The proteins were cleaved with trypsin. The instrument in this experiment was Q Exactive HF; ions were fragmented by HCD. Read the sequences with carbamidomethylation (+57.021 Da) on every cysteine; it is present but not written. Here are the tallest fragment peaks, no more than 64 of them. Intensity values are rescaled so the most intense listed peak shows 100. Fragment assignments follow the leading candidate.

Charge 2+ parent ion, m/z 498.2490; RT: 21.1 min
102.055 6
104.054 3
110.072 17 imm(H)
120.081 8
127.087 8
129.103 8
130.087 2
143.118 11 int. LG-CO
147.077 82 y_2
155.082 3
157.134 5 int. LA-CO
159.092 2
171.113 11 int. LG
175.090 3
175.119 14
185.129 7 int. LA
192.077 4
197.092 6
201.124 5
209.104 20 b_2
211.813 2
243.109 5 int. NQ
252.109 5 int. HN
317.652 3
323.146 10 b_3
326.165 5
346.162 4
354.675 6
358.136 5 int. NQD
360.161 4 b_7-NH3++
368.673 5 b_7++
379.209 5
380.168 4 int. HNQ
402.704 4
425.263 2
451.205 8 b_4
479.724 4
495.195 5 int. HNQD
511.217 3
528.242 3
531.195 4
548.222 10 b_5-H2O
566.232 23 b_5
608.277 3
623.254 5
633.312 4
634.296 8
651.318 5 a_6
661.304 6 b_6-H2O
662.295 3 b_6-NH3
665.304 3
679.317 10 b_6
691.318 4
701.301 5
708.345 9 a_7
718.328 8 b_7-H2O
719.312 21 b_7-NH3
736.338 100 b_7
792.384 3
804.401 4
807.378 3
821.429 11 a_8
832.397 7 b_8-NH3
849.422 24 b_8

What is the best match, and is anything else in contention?
AHNQDLGLAG
Certainty: confident

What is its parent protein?
Collagen alpha-2(IV) chain (COL4A2, P08572), residues 1526 to 1535 (other genes whose proteins hold it: 1).

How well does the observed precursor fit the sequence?
A theoretical m/z of 498.2489 puts the error at +0.2 ppm.

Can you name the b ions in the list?
b2, b3, b4, b5, b6, b7 and b8.